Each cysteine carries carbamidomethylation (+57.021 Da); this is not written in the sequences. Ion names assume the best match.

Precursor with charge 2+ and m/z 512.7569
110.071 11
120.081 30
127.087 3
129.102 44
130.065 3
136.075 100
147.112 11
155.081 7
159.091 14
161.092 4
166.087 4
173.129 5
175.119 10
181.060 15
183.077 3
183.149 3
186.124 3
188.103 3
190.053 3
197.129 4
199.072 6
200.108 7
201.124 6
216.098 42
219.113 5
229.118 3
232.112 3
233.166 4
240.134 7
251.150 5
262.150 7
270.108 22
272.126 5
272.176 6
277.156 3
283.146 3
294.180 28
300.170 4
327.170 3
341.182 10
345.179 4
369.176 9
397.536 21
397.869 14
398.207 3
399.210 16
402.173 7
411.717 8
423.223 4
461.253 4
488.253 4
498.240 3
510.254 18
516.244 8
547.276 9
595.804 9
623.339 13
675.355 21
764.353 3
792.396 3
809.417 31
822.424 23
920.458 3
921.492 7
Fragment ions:
m/z 166.087: y1 +F
m/z 294.180: y2 +K
m/z 423.223: y3 +E
m/z 510.254: y4 +S
m/z 623.339: y5 +L
m/z 809.417: y6 +W
m/z 216.098: b2 +SQ
m/z 402.173: b3 +W
m/z 277.156: y2-NH3
m/z 792.396: y6-NH3
m/z 920.458: y7-NH3
m/z 199.072: b2-NH3
m/z 188.103: a2
m/z 345.179: int(SEK)
m/z 516.244: int(WLSE)
m/z 120.081: F immonium
m/z 159.091: W immonium
Proposed sequence: SQWLSEKF (99%)
Chemical formula: C48H69N11O14 | Error: -3.2 ppm | Share of listed intensity explained: 32% | Neutral mass: 1023.499 Da | Cleavage: one end was not made by the enzyme | Residues whose order the peaks leave open: S1-Q2

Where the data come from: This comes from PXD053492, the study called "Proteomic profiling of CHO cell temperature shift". The sample analysed here came from Cricetulus griseus. Sample details: strain: CHO-K1 (monoclonal antibody producing); material: cells; medium: SFM-II; treatment: 37 °C (no shift). Digestion: trypsin. The instrument was Orbitrap Eclipse, and the fragmentation method was HCD.